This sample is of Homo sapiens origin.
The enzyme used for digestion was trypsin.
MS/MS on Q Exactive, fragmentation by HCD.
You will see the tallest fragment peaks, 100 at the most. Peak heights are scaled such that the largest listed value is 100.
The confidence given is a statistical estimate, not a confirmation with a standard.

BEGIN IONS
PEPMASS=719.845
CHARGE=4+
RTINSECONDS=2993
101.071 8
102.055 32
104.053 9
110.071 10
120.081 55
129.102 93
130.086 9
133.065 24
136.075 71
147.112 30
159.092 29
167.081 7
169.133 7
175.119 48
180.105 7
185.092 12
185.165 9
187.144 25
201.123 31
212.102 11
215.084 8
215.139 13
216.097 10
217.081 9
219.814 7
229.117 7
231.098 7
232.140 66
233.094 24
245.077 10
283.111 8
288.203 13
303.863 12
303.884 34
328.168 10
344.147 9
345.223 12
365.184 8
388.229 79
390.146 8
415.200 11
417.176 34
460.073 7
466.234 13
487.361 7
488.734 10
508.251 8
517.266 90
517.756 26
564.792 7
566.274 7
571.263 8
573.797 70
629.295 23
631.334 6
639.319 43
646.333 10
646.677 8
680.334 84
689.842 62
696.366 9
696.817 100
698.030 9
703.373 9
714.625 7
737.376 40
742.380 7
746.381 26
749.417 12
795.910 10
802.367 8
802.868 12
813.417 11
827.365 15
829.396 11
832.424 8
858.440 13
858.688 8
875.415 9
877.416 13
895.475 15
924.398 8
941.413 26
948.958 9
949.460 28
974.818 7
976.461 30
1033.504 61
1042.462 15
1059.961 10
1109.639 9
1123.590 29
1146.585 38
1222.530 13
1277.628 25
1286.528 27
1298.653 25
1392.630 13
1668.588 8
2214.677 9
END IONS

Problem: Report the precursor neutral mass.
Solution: From (m/z − 1.00728) × 4 we get 2875.351 Da.

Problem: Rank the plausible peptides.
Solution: KHAHLTDTEIMTLVDETNM(+15.99)YEGVGR
Match probability: 0.99

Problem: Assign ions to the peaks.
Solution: 102.055 [imm(E)], 104.053 [imm(M)], 110.071 [imm(H)], 136.075 [imm(Y)], 175.119 [y1], 187.144 [int LT-CO], 215.084 [int MT-H2O], 215.139 [int LT], 216.097 [int TN], 217.081 [int TD], 229.117 [b4-NH3^2+], 231.098 [int TE], 232.140 [y2], 233.094 [int MT], 245.077 [int DE], 344.147 [int VDE], 388.229 [y4], 508.251 [b9-H2O^2+], 564.792 [b10-H2O^2+], 573.797 [b10^2+], 639.319 [b11^2+], 680.334 [y6], 689.842 [b12^2+], 737.376 [b13-H2O^2+], 746.381 [b13^2+], 795.910 [b14^2+], 827.365 [y7], 877.416 [y8-CH4SO], 941.413 [y8], 1033.504 [b9], 1042.462 [y9], 1146.585 [b10], 1222.530 [y11-CH4SO], 1277.628 [b11], 1286.528 [y11]

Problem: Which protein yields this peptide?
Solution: Prefoldin subunit 1 (PFDN1, O60925), residues 42 to 66.

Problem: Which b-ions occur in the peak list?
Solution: b9, b10, b11, b12, b13 and b14.

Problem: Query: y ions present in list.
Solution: y1, y2, y4, y6, y7, y8, y9 and y11.

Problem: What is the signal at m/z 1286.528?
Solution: The signal at m/z 1286.528 is annotated y11: the last 11 residues (DETNMYEGVGR), charge 1+.